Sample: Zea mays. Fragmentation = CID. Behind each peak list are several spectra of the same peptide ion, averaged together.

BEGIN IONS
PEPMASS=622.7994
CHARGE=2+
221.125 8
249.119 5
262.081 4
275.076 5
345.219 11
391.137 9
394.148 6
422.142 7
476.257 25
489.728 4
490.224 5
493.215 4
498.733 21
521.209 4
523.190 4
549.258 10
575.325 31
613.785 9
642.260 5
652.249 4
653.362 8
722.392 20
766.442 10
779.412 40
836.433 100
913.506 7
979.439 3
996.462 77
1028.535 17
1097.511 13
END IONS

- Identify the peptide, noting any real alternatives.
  {"FTC[Carbamidomethyl]GGFVMGLR": 0.99}

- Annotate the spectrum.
  221.125  a2
249.119  b2
262.081  int(TC[Carbamidomethyl])
275.076  int(C[Carbamidomethyl]GG)
345.219  y3
391.137  b3-H2O
422.142  int(C[Carbamidomethyl]GGF)
476.257  y4
490.224  y9-NH3²⁺
498.733  y9²⁺
523.190  b5
549.258  y10²⁺
575.325  y5
613.785  p-H2O²⁺
652.249  b6-H2O
722.392  y6
779.412  y7
836.433  y8
979.439  y9-NH3
996.462  y9
1097.511  y10

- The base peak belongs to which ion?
  That peak, m/z 836.433, is y8: the last 8 residues (GGFVMGLR), charge 1+.

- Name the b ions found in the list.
  b2 and b5.

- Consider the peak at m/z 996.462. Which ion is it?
  The ion y9 gives the peak at m/z 996.462; it corresponds to the last 9 residues (CGGFVMGLR), charge 1+.